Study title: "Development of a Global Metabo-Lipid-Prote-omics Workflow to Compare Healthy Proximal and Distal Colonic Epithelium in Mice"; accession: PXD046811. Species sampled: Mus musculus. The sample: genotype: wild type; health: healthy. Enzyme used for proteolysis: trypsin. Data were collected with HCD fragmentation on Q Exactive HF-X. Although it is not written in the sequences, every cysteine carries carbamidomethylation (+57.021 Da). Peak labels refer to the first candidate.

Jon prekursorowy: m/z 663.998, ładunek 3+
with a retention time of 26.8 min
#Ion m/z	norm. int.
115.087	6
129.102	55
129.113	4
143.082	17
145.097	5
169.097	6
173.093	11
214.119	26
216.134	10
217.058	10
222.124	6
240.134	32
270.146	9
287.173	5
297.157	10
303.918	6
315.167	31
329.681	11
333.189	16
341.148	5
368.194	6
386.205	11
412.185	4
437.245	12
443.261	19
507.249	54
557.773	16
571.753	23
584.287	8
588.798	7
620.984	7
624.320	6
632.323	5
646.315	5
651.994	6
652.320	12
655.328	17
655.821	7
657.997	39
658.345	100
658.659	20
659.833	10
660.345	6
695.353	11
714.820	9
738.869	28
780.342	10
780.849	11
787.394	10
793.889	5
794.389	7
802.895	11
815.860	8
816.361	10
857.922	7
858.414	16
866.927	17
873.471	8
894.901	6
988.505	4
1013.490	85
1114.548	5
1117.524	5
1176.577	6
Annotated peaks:
mz,ion
333.189,y3
658.345,y6
329.681,y6 2+
873.471,y8
437.245,y8 2+
988.505,y9
1176.577,y11
588.798,y11 2+
624.320,y12 2+
659.833,y13 2+
695.353,y14 2+
738.869,y15 2+
802.895,y16 2+
866.927,y17 2+
620.984,y18 3+
386.205,b3
1117.524,b11
793.889,y16-H2O 2+
794.389,y16-NH3 2+
857.922,y17-H2O 2+
858.414,y17-NH3 2+
240.134,b2-H2O
368.194,b3-H2O
657.997,p-H2O 3+
214.119,internal AAA
129.113,imm(R)
Proposed sequence: EKQQSAAASTDSKPIDASR
Reliability: 99%
Other candidates: -
Modified residues: none
Elemental formula: C80H136N26O33
Calculated monoisotopic mass: 1988.9763 Da
Share of listed intensity explained: 43%
Bonds covered: 12 of 18
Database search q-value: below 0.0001
Protein: Aminoacyl tRNA synthase complex-interacting multifunctional protein 1 (Aimp1, P31230)
Position in protein: 134-152
Measured neutral mass: 1988.972 Da
Residues whose order the peaks leave open: S9-T10, S12-K13, P14-D16, A17-R19